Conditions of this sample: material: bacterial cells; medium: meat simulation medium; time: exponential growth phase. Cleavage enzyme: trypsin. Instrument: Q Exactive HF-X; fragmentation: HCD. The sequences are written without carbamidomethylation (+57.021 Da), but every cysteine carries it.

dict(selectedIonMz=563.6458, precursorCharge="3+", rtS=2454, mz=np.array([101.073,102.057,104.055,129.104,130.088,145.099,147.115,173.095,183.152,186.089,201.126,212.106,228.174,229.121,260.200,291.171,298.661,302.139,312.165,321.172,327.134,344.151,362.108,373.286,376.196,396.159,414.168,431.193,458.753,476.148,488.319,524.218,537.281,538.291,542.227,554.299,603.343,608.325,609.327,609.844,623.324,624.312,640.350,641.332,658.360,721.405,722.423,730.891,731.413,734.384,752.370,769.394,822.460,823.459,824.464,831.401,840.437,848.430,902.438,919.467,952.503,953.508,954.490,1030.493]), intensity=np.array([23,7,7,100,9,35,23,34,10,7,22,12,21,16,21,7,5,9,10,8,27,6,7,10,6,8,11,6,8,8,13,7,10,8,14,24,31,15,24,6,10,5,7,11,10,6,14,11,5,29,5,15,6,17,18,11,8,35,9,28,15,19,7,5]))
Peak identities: 147.115 [y1 +K] | 260.200 [y2 +I] | 373.286 [y3 +L] | 488.319 [y4 +D] | 228.174 [b2 +KV] | 554.299 [b5 +PND] | 129.104 [y1-H2O] | 130.088 [y1-NH3]
Putative peptide: KVPNDNSANLFDLIK selected as M+1
Probability: 85%
Modifications: none
Chemical formula: C75H122N20O24
Theoretical neutral mass: 1686.8941 Da
Share of listed intensity explained: 24%
Cleavages seen: 6 of 14
Order not shown by the fragments: K1-V2, P3-D5, N6-F11